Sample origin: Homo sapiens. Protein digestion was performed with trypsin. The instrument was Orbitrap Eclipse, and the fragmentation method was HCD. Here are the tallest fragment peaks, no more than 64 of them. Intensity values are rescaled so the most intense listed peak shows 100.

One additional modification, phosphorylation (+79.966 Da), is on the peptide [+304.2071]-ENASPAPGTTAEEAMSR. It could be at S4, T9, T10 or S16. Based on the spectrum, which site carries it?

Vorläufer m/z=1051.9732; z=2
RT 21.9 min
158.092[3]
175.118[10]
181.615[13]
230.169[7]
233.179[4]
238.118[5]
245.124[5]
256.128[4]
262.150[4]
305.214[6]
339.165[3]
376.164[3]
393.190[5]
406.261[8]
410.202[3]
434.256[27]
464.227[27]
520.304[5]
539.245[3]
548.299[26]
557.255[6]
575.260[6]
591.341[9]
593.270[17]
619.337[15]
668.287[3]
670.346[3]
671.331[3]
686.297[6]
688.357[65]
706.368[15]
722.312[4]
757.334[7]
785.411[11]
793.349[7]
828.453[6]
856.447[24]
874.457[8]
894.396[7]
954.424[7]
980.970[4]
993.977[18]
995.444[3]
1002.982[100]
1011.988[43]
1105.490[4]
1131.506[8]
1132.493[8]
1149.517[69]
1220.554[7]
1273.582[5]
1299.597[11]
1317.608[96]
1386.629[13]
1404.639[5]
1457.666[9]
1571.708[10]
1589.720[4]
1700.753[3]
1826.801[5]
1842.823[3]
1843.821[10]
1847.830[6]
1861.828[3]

y11 at 1149.517, y12 at 1220.554 and y13 at 1317.608: consistent with S4, not with T9. The fragment evidence, y8 at 894.396, y11 at 1149.517 and y13 at 1317.608, agrees with S4 but not with T10. S4 accounts for y4 at 464.227, y11 at 1149.517 and y13 at 1317.608, which S16 cannot do. Modification site S4, peptide [+304.2071]-ENAS[+79.9663]PAPGTTAEEAMSR.

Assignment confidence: confident
Fragment ions:
- 175.118: y1 +R
- 262.150: y2 +S
- 393.190: y3 +M
- 464.227: y4 +A
- 593.270: y5 +E
- 722.312: y6 +E
- 793.349: y7 +A
- 894.396: y8 +T
- 995.444: y9 +T
- 1149.517: y11 +PG
- 575.260: y11²⁺
- 1220.554: y12 +A
- 1317.608: y13 +P
- 434.256: b1 +[+304.2071]-E
- 548.299: b2 +N
- 619.337: b3 +A
- 954.424: b6 +S[+79.9663]PA
- 158.092: y1-NH3
- 245.124: y2-NH3
- 376.164: y3-NH3
- 1131.506: y11-H2O
- 1132.493: y11-NH3
- 1299.597: y13-H2O
- 1386.629: y14-H3PO4
- 1457.666: y15-H3PO4
- 1571.708: y16-H3PO4
- 688.357: b4-H3PO4
- 785.411: b5-H3PO4
- 856.447: b6-H3PO4
- 406.261: a1
- 520.304: a2
- 591.341: a3
- 1002.982: p-H3PO4²⁺
- 238.118: internal PGT-H2O
- 256.128: internal PGT
- 557.255: internal PGTTAE
- 305.214: tag ion